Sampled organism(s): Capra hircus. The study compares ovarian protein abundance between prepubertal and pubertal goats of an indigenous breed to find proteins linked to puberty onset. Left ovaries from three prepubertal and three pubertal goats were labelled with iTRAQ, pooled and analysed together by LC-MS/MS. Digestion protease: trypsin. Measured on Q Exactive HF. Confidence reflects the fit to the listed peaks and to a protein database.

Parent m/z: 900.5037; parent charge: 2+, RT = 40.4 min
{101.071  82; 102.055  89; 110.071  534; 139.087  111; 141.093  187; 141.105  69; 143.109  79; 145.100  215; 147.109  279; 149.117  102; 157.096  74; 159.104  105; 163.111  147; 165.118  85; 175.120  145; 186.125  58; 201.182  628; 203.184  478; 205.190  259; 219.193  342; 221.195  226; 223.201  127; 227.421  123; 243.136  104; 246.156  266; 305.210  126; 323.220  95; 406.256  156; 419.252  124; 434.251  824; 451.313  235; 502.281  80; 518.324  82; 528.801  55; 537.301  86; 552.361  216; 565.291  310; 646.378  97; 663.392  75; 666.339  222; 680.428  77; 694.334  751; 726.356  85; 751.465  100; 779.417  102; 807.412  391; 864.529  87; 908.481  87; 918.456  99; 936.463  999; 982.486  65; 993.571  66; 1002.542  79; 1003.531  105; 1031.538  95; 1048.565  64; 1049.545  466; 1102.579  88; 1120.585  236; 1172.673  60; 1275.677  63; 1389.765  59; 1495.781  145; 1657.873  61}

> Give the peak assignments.
451.313 y1; 552.361 y2; 680.428 y3; 751.465 y4; 864.529 y5; 993.571 y6; 434.251 b1; 565.291 b2; 694.334 b3; 807.412 b4; 936.463 b5; 1049.545 b6; 1120.585 b7; 663.392 y3-NH3; 918.456 b5-H2O; 1031.538 b6-H2O; 1102.579 b7-H2O; 406.256 a1; 537.301 a2; 666.339 a3; 779.417 a4; 101.071 imm Q; 102.055 imm E; 305.210 cleaved tag

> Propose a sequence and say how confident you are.
[+304.2054]-EMELELAQTK[+304.2054]
ID confidence: very strong

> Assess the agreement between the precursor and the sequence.
Taking 900.5053 as the calculated m/z, the error equals -1.8 ppm.